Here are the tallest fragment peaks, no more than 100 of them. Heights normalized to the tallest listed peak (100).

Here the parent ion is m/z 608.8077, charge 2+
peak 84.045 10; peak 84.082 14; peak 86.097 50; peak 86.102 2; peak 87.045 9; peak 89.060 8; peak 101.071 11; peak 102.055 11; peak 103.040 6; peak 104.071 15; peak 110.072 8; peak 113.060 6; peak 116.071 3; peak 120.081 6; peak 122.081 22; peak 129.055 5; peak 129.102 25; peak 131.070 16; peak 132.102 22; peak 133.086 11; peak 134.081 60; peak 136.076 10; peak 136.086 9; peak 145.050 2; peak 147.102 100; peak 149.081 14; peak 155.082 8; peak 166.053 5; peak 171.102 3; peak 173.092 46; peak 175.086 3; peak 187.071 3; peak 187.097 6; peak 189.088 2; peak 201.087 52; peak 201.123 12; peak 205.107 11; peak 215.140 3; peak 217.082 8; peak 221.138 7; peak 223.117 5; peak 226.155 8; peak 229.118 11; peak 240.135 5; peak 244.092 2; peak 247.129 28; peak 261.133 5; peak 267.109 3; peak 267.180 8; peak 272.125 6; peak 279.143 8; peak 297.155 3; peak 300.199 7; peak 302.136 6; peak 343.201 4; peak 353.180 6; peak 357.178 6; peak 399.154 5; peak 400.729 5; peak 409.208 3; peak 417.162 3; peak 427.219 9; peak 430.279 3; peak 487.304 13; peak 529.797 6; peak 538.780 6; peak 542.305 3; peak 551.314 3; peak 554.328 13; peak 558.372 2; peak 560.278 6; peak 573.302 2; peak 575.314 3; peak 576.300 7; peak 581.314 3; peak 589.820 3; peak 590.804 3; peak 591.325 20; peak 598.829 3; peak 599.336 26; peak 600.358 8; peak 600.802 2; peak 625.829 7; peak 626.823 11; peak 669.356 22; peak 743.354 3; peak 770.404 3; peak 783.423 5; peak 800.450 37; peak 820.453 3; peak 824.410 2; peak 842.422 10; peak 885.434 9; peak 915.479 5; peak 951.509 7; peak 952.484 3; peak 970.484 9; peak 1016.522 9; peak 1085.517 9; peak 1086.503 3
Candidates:
- AETDPKTVQDL (0.99)
Theoretical neutral mass: 1215.5983 Da | Precursor mass error: +2.1 ppm | Matched intensity: 39% | Cleavages seen: 7 of 10 | From protein: Heat shock factor-binding protein 1 (HSBP1, O75506) | Taxon: Homo sapiens | Observed mass: 1215.601 Da | Order not shown by the fragments: A1-E2, P5-T7
Annotation: 84.045 Imm-E-H2O, 84.082 Imm-K-NH3, 86.097 Imm-L/I, 101.071 Imm-Q, 102.055 Imm-E, 132.102 y1, 173.092 a2, 201.087 b2, 229.118 y2-H2O, 247.129 y2, 302.136 b3, 343.201 y6-H2O^2, 357.178 y3-H2O, 399.154 b4-H2O, 400.729 y7^2, 417.162 b4, 554.328 int(PKTVQ), 669.356 int(PKTVQD), 743.354 b7, 783.423 y7-NH3, 800.450 y7, 824.410 b8-H2O, 842.422 b8, 915.479 y8, 952.484 b9-H2O, 970.484 b9, 1016.522 y9, 1085.517 b10

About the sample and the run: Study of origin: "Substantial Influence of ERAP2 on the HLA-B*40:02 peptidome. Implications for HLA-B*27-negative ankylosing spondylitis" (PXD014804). Sample source (organism): Homo sapiens. Experimental condition: strain: HMy2.C1R transfected with HLA-B*40:02; material: B lymphoblastoid cells; extract: HLA class I-bound peptides (W6/32 immunoaffinity, acid elution). These peptides were analyzed without prior protease digestion. Fragmentation by HCD; spectra measured on Q Exactive.